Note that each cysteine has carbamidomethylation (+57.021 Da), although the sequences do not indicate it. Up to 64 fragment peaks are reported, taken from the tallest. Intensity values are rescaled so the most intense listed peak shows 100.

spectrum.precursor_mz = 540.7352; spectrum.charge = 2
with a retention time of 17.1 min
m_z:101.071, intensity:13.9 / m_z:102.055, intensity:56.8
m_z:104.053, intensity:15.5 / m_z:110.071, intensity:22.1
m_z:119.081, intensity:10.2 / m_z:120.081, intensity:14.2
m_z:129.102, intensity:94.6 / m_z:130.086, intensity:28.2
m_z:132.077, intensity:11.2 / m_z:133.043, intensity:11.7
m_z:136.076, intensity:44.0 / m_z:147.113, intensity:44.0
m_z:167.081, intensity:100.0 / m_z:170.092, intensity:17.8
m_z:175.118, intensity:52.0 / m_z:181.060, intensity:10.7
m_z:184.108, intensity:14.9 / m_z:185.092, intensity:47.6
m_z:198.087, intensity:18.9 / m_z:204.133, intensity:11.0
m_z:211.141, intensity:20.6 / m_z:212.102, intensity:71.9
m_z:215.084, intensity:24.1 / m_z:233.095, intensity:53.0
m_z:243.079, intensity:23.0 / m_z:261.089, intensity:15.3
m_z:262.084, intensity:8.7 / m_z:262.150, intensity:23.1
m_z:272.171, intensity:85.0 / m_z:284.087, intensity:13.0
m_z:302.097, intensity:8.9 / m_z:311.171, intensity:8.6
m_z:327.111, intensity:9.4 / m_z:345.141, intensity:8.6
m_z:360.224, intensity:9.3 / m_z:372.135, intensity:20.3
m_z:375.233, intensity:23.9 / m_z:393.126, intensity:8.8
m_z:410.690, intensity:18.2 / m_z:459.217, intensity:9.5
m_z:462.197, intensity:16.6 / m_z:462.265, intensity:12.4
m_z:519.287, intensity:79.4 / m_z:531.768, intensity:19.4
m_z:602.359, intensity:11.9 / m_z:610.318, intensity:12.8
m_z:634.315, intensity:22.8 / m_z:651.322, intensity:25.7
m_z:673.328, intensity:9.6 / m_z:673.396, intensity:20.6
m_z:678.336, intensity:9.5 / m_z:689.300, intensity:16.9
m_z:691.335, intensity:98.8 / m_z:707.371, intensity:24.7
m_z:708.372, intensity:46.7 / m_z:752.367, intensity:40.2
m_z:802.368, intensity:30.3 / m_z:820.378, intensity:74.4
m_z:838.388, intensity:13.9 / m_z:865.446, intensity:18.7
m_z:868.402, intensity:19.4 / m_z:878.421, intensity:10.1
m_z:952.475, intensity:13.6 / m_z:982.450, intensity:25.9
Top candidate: EMEGDGSLSR
Conf.: confident
PTMs: none
Precursor mass error: +0.5 ppm
Protein match: Proteoglycan 4-like (LOC116300608, A0A6P8IF71)
Precursor neutral mass: 1079.456 Da
Order not shown by the fragments: E1-M2
Assigned peaks:
* 175.118 = y1
* 262.150 = y2
* 375.233 = y3
* 462.265 = y4
* 519.287 = y5
* 634.315 = y6
* 691.335 = y7
* 820.378 = y8
* 410.690 = y8²⁺
* 261.089 = b2
* 673.328 = y7-H2O
* 802.368 = y8-H2O
* 243.079 = b2-H2O
* 102.055 = a1
* 233.095 = a2
* 284.087 = EGD-H2O internal
* 302.097 = EGD internal
* 104.053 = imm. M

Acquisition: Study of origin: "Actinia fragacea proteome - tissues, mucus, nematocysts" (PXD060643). The sample under study is from Actinia fragacea. The sample: material: nematocysts; extract: SDT buffer protein extract, trypsin digest. Proteins were proteolysed with trypsin. Instrument used: Q Exactive HF.